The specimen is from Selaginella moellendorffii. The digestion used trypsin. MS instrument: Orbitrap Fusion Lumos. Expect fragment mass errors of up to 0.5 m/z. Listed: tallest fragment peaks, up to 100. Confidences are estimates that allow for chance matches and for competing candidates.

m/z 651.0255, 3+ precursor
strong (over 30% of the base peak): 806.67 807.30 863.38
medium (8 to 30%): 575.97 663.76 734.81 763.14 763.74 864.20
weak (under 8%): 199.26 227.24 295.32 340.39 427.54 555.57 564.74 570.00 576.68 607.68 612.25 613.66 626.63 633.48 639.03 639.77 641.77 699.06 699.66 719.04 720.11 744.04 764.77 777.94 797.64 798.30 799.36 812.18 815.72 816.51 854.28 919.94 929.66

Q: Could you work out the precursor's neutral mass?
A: First m/z − 1.00728, then × 3: 1950.055 Da.

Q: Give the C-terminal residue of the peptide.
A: The residue is arginine (R).

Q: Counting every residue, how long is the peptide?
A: Length: 18 residues.

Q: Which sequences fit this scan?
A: {"LLISGAAPLADHVEEFLR": 0.99}

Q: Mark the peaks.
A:
* 863.38 = y16^2
* 806.67 = y15^2
* 763.14 = y14^2
* 575.97 = y16^3
* 734.81 = y13^2
* 663.76 = y11^2
* 699.06 = y12^2
* 854.28 = y16-H2O^2
* 227.24 = b2
* 919.94 = y17^2

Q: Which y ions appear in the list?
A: y11, y12, y13, y14, y15, y16 and y17.

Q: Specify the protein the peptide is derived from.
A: Long-chain-fatty-acid--CoA ligase (SELMODRAFT_99821, D8RRN3), residues 391 to 408 (shared; other genes: 1).

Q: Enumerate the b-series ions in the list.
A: b2.

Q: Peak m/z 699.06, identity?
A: It is y12^2 at m/z 699.06: the last 12 residues (APLADHVEEFLR), charge 2+.